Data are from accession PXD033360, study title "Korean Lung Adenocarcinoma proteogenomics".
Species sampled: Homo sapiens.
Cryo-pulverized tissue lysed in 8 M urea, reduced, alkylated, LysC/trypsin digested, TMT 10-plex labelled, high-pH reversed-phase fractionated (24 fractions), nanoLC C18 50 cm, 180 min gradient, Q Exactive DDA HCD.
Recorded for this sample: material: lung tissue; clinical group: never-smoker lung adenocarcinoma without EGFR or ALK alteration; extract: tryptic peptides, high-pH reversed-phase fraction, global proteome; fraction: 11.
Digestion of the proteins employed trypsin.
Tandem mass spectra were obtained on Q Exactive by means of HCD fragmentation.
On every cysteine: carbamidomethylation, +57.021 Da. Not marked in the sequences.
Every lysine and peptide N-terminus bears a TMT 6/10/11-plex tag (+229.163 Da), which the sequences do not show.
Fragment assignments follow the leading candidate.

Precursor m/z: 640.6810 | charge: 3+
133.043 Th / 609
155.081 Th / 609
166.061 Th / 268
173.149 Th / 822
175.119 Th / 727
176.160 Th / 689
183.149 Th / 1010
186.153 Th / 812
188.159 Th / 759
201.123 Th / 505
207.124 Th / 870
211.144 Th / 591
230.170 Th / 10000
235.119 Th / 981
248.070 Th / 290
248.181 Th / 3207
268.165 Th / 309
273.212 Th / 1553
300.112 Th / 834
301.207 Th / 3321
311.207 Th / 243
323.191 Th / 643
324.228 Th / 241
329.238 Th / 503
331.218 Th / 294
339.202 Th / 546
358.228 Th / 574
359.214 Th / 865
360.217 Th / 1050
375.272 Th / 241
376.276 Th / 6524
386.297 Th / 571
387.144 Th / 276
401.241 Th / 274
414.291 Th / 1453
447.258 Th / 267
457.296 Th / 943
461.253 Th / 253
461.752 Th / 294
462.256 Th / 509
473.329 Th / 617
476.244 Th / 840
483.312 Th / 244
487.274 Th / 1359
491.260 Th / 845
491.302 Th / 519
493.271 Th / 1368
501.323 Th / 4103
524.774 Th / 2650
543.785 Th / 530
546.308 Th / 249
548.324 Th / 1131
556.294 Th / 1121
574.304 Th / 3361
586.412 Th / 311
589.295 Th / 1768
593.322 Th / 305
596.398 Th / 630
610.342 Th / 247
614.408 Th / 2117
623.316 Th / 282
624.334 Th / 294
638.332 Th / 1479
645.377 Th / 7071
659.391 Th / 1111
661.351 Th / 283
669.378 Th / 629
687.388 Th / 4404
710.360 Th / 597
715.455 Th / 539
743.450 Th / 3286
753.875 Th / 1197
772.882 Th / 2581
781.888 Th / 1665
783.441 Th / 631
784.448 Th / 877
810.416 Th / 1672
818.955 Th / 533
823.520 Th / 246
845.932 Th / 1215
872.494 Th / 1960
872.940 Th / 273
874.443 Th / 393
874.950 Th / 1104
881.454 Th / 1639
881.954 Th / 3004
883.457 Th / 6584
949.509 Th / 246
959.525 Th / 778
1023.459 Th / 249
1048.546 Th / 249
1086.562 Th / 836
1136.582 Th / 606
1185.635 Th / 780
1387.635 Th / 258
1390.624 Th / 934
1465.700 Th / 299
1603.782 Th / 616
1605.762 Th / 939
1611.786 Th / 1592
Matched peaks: 376.28 y_1 +K; 491.30 y_2 +D; 548.32 y_3 +G; 645.38 y_4 +P; 323.19 y_4++; 401.24 y_5++ +R; 1048.55 y_7 +SC; 524.77 y_7++; 589.30 y_8++ +E; 710.36 y_10++ +IE; 753.88 y_11++ +S; 810.42 y_12++ +L; 301.21 b_1 +A; 414.29 b_2 +L; 501.32 b_3 +S; 614.41 b_4 +I; 743.45 b_5 +E; 872.49 b_6 +E; 959.53 b_7 +S; 638.33 b_9++ +CR; 772.88 b_12++ +PGD; 784.45 y_5-NH3; 483.31 b_3-H2O; 596.40 b_4-H2O; 273.21 a_1; 386.30 a_2; 473.33 a_3; 586.41 a_4; 715.46 a_5; 155.08 int. PG; 201.12 int. LS; 248.07 int. SC; 133.04 C(cam) immonium; 230.17 intact tag
ID: ALSIEESCRPGDK - almost certain
Molecular formula: C75[13C]8H140N20[15N]2O27S | Calculated mass: 1919.0188 Da | Precursor error: +1.2 ppm | Share of listed intensity explained: 51% | Bonds covered: 12 of 12 | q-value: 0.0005 | Observed mass: 1919.021 Da